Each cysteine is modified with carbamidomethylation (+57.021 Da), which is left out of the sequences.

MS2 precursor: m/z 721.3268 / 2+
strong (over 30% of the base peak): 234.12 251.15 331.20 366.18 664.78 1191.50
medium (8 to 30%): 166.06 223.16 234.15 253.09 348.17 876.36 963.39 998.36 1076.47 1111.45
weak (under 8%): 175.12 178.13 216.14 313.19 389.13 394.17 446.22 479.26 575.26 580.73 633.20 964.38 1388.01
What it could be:
* LHDISGEDEDPSK 0.99
Precursor mass error: +1.5 ppm; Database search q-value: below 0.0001; Observed mass: 1440.639 Da
Peaks accounted for: y2-H2O+ 216.14; a2+ 223.16; y2+ 234.15; b2+ 251.15; internal HD 253.09; y3-H2O+ 313.19; y3+ 331.20; b3-H2O+ 348.17; b3+ 366.18; internal SGED 389.13; y4+ 446.22; b4+ 479.26; y5+ 575.26; y12++ 664.78; y8+ 876.36; y9+ 963.39; y10+ 1076.47; b10+ 1111.45; y11+ 1191.50

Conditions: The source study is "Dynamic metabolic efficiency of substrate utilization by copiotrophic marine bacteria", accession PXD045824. Organisms in this study: Alteromonas macleodii and Ruegeria pomeroyi DSS-3. The sample: strain: DSS-3; material: cells; medium: acetate. The peptides come from proteins digested with trypsin. Instrument for these spectra: Orbitrap Fusion.